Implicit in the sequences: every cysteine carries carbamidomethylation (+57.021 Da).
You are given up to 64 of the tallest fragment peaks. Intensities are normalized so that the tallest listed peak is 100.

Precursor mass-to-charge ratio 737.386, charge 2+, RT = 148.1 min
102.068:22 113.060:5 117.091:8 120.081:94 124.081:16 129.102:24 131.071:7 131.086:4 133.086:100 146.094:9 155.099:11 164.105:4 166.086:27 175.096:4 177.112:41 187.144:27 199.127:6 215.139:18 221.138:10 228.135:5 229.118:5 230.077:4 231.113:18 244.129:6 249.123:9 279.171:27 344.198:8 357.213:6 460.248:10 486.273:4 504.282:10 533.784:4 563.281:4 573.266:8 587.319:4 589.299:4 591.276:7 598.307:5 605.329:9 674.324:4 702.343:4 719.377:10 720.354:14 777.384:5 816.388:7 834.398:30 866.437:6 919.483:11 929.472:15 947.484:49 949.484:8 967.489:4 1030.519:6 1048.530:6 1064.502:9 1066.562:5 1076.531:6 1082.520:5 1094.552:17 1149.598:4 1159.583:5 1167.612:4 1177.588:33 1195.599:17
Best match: LDKFTDGGLFTLF [99%]
Mods: none | Chemical formula: C71H104N14O20 | Calculated mass: 1472.7551 Da | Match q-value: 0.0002 | Source protein: Cytochrome b-c1 complex subunit 2, mitochondrial (QCR2, P07257) | Protein's organism: Saccharomyces cerevisiae | Observed mass: 1472.757 Da | Cleavage: one end was not made by the enzyme
Peak identities: 120.081 F immonium, 947.484 b9, 1177.588 b11-H2O, 834.398 b8, 187.144 internal TL-CO, 279.171 y2, 166.086 y1, 215.139 internal TL, 231.113 internal FT-H2O, 1094.552 b10, 1195.599 b11, 929.472 b9-H2O, 720.354 b6, 919.483 a9, 504.282 b4, 605.329 b5, 249.123 internal FT, 816.388 b8-H2O, 244.129 internal DK, 1076.531 b10-H2O, 357.213 b3, 1066.562 a10, 229.118 b2, 598.307 b11++, 777.384 b7, 228.135 internal GGL, 589.299 b11-H2O++, 702.343 b6-H2O, 1167.612 a11, 587.319 b5-H2O, 486.273 b4-H2O, 230.077 internal DGG

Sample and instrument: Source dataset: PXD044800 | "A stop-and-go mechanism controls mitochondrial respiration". Biological source: Saccharomyces cerevisiae. Peptides were generated by digestion with trypsin. Spectra were acquired on Orbitrap Exploris 480.